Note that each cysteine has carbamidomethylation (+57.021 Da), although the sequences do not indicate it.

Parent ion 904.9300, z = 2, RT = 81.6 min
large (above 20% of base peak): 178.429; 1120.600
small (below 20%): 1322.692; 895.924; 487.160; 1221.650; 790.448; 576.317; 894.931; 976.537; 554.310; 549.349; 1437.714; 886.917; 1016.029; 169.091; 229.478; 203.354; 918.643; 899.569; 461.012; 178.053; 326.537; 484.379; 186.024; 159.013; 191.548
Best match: PGCGDTTGSSVTLGCLVK
Conf.: 0.90
Alternative assignments: nothing close
Molecular formula: C73H125N21O28S2
Calculated mass: 1807.8444 Da
Intensity explained: 38%
Backbone bonds with an ion: 7 of 17
Neutral mass: 1807.845 Da
Residues the ladder does not order: P1-G4, G8-S9, S10-V11, T12-L13, G14-K18
Assignments: 487.160 is b5, 576.317 is y5, 790.448 is y7, 895.924 is parent-H2O 2+, 976.537 is y9, 1120.600 is y11, 1221.650 is y12, 1322.692 is y13, 1437.714 is y14

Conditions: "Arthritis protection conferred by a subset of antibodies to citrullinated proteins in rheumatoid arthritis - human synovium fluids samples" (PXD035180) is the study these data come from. Organism of origin: Homo sapiens. The sample: material: synovial fluid, immunoprecipitated; clinical group: rheumatoid arthritis. Proteins were proteolysed with trypsin. Fragmentation: HCD; instrument: Orbitrap Fusion Lumos.